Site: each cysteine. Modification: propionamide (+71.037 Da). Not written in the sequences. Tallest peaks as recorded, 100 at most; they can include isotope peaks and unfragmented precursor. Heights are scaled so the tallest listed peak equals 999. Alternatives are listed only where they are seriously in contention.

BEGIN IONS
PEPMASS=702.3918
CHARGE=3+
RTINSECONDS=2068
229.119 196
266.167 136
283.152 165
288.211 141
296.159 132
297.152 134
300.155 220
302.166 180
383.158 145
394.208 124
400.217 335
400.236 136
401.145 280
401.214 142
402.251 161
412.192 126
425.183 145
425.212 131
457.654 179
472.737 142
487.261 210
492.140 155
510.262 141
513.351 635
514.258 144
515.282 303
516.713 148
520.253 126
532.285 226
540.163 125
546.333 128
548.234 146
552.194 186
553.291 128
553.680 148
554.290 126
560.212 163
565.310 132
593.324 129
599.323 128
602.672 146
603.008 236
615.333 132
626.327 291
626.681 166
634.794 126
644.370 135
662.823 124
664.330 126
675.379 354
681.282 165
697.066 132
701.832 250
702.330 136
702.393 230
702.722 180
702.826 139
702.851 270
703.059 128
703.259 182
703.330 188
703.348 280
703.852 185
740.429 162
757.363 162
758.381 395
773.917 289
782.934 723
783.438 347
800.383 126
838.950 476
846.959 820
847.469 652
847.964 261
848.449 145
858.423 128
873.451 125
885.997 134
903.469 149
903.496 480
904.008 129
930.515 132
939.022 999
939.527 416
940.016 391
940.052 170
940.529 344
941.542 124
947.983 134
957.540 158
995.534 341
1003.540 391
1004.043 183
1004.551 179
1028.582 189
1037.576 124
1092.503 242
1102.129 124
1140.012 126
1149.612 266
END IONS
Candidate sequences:
  VEALQSQALHATSQQPLRK	99%
Precursor mass error: +7.0 ppm
Share of listed intensity explained: 34%
Bonds covered: 9 of 18
From protein: Septin-8 (SEPTIN8, Q92599)
Organism: Homo sapiens
Measured neutral mass: 2104.154 Da
Cleavage: one end was not made by the enzyme
What each peak is:
513.351 y4
957.540 y8
1028.582 y9
675.379 y12²⁺
782.934 y14²⁺
846.959 y15²⁺
903.496 y16²⁺
602.672 y16³⁺
939.022 y17²⁺
1003.540 y18²⁺
229.119 b2
300.155 b3
773.917 y14-H2O²⁺
930.515 y17-NH3²⁺
400.217 int(ALQS)
603.008 y16³⁺ 13C
783.438 y14²⁺ 13C
939.527 y17²⁺ 13C
1004.043 y18²⁺ 13C
1004.551 y18²⁺ 13C2

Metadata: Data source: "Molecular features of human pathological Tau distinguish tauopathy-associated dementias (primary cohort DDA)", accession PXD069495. Organism: Homo sapiens. Conditions of this sample: material: cerebral cortex; clinical group: Alzheimer disease; extract: sarkosyl-insoluble fraction. Proteolytic enzyme: trypsin. Recorded on timsTOF Pro.